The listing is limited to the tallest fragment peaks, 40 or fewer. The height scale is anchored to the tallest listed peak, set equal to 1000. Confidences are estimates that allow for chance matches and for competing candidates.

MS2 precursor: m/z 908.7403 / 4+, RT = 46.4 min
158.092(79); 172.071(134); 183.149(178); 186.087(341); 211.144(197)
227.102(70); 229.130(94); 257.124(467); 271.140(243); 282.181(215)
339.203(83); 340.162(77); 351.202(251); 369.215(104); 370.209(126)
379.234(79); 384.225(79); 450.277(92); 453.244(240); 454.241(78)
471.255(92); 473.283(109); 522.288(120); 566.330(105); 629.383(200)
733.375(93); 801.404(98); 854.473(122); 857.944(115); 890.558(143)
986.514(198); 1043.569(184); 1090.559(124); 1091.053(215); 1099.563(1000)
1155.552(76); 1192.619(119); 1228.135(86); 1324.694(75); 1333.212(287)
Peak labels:
y5: 473.283
y6 +R: 629.383
y10: 1043.569
y10++: 522.288
y15++: 801.404
y16++ +L: 857.944
y19++ +GTV: 986.514
y21++ +PE: 1099.563
y21+++: 733.375
y23++ +SV: 1192.619
y24++ +A: 1228.135
b2 +NA: 186.087
b3 +A: 257.124
b4 +L: 370.209
b5 +T: 471.255
b9: 854.473
y21-H2O++: 1090.559
y21-NH3++: 1091.053
y26-NH3++: 1324.694
b5-H2O: 453.244
b6-H2O: 566.330
a2: 158.092
a3: 229.130
internal-GN: 172.071
internal-LP-CO: 183.149
internal-LP: 211.144
internal-PE: 227.102
internal-GNV: 271.140
internal-PLA: 282.181
internal-PLAS: 369.215
internal-IGNV: 384.225
First choice: NAALTIGNVLPLASVPEGTVLTNVEDKNGDRGALGR (strong, 90%)
Modifications: none
Molecular formula: C155H263N47O53
Error: -0.2 ppm
Matched intensity: 83%
Bond coverage: 14 of 35
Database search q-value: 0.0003
Source protein: 60S ribosomal protein (AA0117_g4521, A0A177DHW8)
Position in protein: 93-128

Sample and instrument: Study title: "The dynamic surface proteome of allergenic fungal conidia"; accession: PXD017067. Experimental condition: organism: Alternaria alternata; material: resting conidia. The peptides come from proteins digested with trypsin. The instrument in this experiment was Q Exactive.